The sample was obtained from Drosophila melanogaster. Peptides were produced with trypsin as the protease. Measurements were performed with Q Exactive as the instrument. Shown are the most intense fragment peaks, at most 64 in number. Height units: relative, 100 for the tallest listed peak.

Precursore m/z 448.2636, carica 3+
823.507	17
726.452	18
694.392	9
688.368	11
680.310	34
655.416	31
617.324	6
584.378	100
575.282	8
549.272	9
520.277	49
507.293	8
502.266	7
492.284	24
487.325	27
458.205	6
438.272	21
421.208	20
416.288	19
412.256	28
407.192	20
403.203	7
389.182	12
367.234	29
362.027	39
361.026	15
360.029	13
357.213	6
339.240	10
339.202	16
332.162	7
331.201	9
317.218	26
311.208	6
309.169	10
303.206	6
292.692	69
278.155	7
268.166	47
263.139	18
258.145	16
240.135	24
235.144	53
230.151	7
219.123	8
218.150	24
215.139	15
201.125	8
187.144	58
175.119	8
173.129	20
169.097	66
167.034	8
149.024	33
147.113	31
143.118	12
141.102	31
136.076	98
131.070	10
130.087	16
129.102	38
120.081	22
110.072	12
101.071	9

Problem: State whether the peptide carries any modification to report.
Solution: None to report.

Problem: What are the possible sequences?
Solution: {"YVSGIPAAPAVVAK": "99%"}

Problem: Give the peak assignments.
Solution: 147.113 [y1]; 218.150 [y2]; 317.218 [y3]; 416.288 [y4]; 487.325 [y5]; 584.378 [y6]; 292.692 [y6^2+]; 655.416 [y7]; 726.452 [y8]; 823.507 [y9]; 412.256 [y9^2+]; 263.139 [b2]; 407.192 [b4]; 520.277 [b5]; 617.324 [b6]; 688.368 [b7]; 129.102 [y1-H2O]; 130.087 [y1-NH3]; 201.125 [y2-NH3]; 332.162 [b3-H2O]; 389.182 [b4-H2O]; 502.266 [b5-H2O]; 235.144 [a2]; 492.284 [a5]; 141.102 [int(PA-CO)]; 169.097 [int(PA)]; 240.135 [int(PAA)]; 258.145 [int(SGI)]; 268.166 [int(GIP)]; 339.202 [int(GIPA)]; 357.213 [int(VSGI)]; 367.234 [int(PAVV)]; 438.272 [int(PAVVA)]; 507.293 [int(PAAPAV)]; 136.076 [immonium Y]

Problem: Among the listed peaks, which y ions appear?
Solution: y1, y2, y3, y4, y5, y6, y7, y8 and y9.

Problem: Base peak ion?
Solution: The peak at m/z 584.378 is assigned to y6, which represents the last 6 residues (PAVVAK), charge 1+.